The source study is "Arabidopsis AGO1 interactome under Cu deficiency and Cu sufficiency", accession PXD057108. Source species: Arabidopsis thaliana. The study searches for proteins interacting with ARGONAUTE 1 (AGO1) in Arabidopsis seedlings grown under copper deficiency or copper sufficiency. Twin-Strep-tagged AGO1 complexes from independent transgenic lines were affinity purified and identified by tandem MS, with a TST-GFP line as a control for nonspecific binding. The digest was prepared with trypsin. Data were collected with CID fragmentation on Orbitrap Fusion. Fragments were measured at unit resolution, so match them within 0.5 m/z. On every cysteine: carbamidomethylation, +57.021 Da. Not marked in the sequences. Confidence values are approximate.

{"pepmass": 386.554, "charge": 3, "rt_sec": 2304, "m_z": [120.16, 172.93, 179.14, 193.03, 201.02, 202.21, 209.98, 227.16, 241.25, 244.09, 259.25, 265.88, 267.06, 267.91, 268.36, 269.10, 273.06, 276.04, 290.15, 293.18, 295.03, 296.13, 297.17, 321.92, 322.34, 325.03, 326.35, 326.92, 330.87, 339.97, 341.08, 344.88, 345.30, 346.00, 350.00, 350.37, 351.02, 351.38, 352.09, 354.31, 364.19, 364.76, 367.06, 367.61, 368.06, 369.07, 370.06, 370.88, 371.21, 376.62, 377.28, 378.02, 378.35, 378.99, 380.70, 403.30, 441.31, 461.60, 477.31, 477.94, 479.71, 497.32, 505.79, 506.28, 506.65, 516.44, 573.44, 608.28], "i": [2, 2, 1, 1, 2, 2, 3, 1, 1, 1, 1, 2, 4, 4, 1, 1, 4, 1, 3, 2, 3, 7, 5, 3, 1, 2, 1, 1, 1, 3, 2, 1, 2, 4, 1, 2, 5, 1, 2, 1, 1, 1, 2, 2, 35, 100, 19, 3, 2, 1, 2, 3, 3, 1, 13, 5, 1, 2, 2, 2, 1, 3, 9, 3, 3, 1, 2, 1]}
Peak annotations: y2 290.15 | b6++ 321.92 | b7-H2O++ 369.07 | b7++ 378.35 | precursor-H2O+++ 380.70 | y3 403.30 | y9++ 505.79
Assignment: FGRPPSLIDR, probability 95%
Mods: none
Molecular formula: C52H84N16O14
Monoisotopic mass: 1156.6353 Da
Bond coverage: 4 of 9
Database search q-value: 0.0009
Residues the ladder does not order: G2-S6, D9-R10